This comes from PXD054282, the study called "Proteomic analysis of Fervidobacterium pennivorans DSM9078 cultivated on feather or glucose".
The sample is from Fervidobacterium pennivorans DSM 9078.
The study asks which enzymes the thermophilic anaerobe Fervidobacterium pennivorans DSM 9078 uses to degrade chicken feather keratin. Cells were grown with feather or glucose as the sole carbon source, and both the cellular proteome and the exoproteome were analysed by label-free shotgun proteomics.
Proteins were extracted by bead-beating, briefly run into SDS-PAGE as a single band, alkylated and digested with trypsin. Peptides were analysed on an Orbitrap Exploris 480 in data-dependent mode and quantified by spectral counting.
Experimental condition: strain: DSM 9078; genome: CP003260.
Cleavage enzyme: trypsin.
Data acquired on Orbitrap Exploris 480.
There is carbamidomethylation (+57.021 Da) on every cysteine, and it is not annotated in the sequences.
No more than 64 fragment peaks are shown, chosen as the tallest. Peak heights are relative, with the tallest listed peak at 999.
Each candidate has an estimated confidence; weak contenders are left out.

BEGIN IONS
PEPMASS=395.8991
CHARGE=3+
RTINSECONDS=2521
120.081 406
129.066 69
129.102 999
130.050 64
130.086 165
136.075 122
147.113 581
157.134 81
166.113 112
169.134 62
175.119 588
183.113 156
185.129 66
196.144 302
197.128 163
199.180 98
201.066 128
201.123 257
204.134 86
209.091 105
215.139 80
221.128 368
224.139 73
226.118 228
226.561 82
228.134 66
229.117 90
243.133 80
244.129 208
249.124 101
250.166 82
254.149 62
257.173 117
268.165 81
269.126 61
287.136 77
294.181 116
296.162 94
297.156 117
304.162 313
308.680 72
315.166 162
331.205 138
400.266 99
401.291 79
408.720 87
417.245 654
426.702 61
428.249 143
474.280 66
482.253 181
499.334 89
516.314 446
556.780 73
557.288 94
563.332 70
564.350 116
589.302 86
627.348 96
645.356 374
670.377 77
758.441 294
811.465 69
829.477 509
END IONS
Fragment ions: 175.119: y1+ +R, 304.162: y2+ +E, 417.245: y3+ +L, 516.314: y4+ +V, 645.356: y5+ +E, 758.441: y6+ +I, 829.477: y7+ +A, 229.117: b2+ +ID, 428.249: b4+ +KA, 670.377: b6+ +IE, 287.136: y2-NH3+, 627.348: y5-H2O+, 811.465: y7-H2O+, 201.123: a2+, 315.166: internal-DKA
Candidate sequences: {"IDKAIEVLER": "99%"}
Modified residues: none; Molecular formula: C52H92N14O17; Theoretical neutral mass: 1184.6765 Da; Mass error: -0.9 ppm; Intensity explained: 37%; Backbone bonds with an ion: 8 of 9; Protein match: Tetratricopeptide repeat protein (Ferpe_1288, H9UCX5); Protein positions: 216-225; Precursor neutral mass: 1184.675 Da; Order not shown by the fragments: I1-D2